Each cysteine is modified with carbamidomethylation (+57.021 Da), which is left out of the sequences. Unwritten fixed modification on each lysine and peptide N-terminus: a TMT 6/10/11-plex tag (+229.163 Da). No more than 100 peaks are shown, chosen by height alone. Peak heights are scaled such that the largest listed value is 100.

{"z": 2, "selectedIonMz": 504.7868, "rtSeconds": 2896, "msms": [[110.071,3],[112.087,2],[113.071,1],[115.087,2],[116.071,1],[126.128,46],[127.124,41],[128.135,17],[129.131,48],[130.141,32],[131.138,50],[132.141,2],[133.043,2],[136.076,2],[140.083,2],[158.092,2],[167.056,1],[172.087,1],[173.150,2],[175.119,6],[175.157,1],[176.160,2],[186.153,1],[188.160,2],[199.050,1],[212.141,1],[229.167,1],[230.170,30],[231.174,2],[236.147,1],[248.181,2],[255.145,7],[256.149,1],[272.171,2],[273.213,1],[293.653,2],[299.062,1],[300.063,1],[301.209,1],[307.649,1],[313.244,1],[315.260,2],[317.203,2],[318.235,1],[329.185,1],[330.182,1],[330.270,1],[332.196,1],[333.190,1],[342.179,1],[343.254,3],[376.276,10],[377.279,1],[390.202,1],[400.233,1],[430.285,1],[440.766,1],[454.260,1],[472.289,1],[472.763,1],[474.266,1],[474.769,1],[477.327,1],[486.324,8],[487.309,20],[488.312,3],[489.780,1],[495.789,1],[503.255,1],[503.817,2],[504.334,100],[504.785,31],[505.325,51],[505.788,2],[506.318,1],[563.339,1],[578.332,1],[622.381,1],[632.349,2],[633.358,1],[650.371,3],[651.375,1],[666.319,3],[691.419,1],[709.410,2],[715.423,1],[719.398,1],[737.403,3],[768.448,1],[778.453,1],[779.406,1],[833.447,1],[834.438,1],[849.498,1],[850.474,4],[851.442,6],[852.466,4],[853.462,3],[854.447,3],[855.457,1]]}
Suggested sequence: LYGSSPR
Chance of being right: 95%
Chemical formula: C42[13C]4H74N11[15N]O13
Calculated mass: 1007.5603 Da
Precursor neutral mass: 1007.559 Da
Explained peaks: 112.087 immonium R-NH3; 126.128 reporter; 127.124 reporter; 128.135 reporter; 129.131 reporter; 130.141 reporter; 131.138 reporter; 132.141 reporter isotope; 136.076 immonium Y; 158.092 y1-NH3; 175.119 y1; 230.170 cleaved tag; 231.174 cleaved tag isotope; 255.145 y2-NH3; 256.149 y2-NH3 isotope; 272.171 y2; 315.260 a1; 342.179 y3-NH3; 343.254 b1; 504.785 parent++; 563.339 b3; 650.371 b4; 651.375 b4 isotope; 666.319 y6; 709.410 a5; 719.398 b5-H2O; 737.403 b5

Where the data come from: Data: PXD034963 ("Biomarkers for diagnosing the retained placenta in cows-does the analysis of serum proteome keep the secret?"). The sample was prepared from Bos taurus. The study asked whether the serum proteome of dairy cows reveals biomarkers of retained placenta. Serum collected 12-24 h after calving from 9 cows with retained placenta and 6 with physiologic puerperium was compared by TMT-labelled LC-MS/MS, with each run holding five samples plus a pooled internal standard. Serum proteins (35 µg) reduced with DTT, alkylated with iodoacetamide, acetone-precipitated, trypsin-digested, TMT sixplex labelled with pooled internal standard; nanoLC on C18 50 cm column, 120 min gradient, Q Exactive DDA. Sample details: material: serum; time: 12-24 h after calving; mixed groups: retained placenta and physiologic puerperium samples plus pooled internal standard. Digested with trypsin. Data were collected on Q Exactive.